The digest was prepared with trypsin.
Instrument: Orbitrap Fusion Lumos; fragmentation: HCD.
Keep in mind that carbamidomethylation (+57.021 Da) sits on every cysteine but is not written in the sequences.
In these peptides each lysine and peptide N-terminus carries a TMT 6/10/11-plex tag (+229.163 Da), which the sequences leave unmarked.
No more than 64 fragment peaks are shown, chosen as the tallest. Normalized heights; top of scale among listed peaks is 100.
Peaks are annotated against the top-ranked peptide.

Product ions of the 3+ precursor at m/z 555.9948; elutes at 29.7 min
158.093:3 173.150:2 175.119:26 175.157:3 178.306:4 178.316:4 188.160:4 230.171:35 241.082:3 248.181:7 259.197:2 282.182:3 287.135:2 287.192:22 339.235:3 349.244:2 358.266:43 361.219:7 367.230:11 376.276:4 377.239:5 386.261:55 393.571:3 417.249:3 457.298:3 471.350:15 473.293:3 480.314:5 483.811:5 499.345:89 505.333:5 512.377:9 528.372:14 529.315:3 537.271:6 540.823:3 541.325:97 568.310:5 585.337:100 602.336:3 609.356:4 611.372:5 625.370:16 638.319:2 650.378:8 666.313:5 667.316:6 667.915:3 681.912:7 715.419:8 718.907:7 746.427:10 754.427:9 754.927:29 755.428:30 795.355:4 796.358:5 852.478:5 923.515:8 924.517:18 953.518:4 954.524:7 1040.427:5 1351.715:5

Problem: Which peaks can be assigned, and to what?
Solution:
- y1, 175.119
- y3, 417.249
- y5, 585.337
- y7^2, 529.315
- y9^2, 650.378
- b1, 367.230
- b2, 480.314
- b3, 609.356
- b4^2, 483.811
- b5^2, 541.325
- b7^2, 625.370
- b8^2, 681.912
- b9^2, 746.427
- y1-17, 158.093
- y2-17, 287.135
- y5-17, 568.310
- a1, 339.235
- internal PAL, 282.182
- internal EKD, 602.336
- internal IEKD, 715.419
- cleaved tag, 230.171

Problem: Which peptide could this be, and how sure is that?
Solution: HIEKDPALER (prob. 0.99)

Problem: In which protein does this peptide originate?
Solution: Chaperone protein ClpC1, chloroplastic (CLPC1, Q9FI56), residues 417 to 426 (shared; other genes: 4).